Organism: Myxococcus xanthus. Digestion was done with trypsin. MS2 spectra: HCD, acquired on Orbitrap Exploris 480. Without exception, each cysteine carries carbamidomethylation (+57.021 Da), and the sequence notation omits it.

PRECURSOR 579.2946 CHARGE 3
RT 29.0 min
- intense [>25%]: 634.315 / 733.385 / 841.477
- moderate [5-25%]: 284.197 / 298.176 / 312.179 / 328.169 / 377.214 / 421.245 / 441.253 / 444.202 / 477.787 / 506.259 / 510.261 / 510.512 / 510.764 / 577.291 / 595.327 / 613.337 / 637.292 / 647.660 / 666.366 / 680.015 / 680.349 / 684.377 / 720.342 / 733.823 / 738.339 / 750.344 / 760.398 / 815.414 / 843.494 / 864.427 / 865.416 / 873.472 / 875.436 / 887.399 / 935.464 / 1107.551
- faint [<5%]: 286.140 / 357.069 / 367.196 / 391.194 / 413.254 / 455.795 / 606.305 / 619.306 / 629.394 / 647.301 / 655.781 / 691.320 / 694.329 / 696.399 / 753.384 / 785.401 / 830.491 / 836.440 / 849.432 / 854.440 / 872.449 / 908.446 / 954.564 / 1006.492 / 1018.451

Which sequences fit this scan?
STPMVITAAMVGAETTR (0.99)

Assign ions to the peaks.
377.21: y3 | 506.26: y4 | 577.29: y5 | 634.32: y6 | 733.39: y7 | 367.20: y7^2 | 864.43: y8 | 935.46: y9 | 1006.49: y10 | 1107.55: y11 | 286.14: b3 | 872.45: b9 | 854.44: b9-H2O | 328.17: internal PMV | 441.25: internal PMVI | 613.34: internal PMVITA

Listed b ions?
b3 and b9.

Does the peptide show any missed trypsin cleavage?
It has none.

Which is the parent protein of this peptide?
3-keto-5-aminohexanoate cleavage protein (HNV28_02845, A0A4Y6CI68), residues 2 to 18 (not unique: other genes encoding it, 1).